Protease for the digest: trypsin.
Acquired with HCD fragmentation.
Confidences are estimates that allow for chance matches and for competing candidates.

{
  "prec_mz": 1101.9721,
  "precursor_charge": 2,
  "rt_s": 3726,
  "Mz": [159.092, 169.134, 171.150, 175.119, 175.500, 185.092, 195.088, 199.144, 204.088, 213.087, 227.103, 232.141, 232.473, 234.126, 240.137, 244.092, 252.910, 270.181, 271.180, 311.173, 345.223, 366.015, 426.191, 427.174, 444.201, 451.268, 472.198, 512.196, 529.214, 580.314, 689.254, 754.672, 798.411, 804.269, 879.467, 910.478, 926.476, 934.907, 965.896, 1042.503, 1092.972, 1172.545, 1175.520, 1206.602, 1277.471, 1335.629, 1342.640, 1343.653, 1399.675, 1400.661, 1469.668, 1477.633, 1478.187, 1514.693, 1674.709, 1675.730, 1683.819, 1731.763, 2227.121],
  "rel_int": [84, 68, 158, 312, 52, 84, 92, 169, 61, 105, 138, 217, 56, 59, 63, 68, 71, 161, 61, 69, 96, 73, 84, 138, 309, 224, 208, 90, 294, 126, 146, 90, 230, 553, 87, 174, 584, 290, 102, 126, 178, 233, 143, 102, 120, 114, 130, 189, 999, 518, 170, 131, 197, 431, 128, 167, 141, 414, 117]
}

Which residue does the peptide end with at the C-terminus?
R = arginine.

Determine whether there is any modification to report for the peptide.
Affirmative: carbamidomethylation on C6 and deamidation on N7.

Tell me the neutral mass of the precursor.
Multiplying (m/z − 1.00728) by 2 gives a neutral mass of 2201.930 Da.

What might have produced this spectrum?
YGNHGC[+57.0215]N[+0.9840]GGLMDQAFEYIR (99%)

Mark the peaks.
- y1, 175.119
- internal-HG, 195.088
- internal-DQ, 244.092
- y2-NH3, 271.180
- a4, 444.201
- y3, 451.268
- b4, 472.198
- b5-NH3, 512.196
- b5, 529.214
- y4, 580.314
- b6, 689.254
- y6, 798.411
- b7, 804.269
- y7, 926.476
- y16^2, 934.907
- p-H2O^2, 1092.972
- y9, 1172.545
- b12, 1277.471
- y11, 1342.640
- y11 isotope, 1343.653
- y12, 1399.675
- y13, 1514.693
- y14, 1674.709
- y15, 1731.763

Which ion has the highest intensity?
m/z 1399.675 = y12; the last 12 residues (GGLMDQAFEYIR), charge 1+.

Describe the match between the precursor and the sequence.
Compared with the calculated m/z (1101.9702), the error amounts to +1.7 ppm.